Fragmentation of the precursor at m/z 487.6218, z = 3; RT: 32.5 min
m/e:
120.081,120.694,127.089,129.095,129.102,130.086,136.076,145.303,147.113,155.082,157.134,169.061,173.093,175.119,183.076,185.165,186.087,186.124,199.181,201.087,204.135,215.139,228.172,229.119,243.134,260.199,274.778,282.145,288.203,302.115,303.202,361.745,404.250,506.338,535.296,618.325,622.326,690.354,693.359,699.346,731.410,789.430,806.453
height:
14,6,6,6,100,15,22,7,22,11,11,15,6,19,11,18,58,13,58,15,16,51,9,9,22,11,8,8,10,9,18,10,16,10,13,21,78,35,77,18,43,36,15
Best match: EAVKKVIASMTVGK
Confidence: very high, 98%
Chemical formula: C64H117N17O19S; Calculated monoisotopic mass: 1459.8432 Da; Error: +0.2 ppm; Matched intensity: 47%; Cleavages seen: 9 of 13; Protein's organism: Homo sapiens; Precursor neutral mass: 1459.844 Da; Stretches of unproven order: E1-A2, V3-V6
Peak annotations: 129.102 -> y1-H2O; 130.086 -> y1-NH3; 147.113 -> y1; 173.093 -> a2; 183.076 -> b2-H2O; 186.124 -> y2-H2O; 201.087 -> b2; 204.135 -> y2; 282.145 -> b3-H2O; 303.202 -> y3; 404.250 -> y4; 535.296 -> y5; 622.326 -> y6; 693.359 -> y7; 789.430 -> y8-NH3; 806.453 -> y8

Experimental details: The analysed material came from Homo sapiens. Protein digestion was performed with trypsin. Fragmentation = HCD.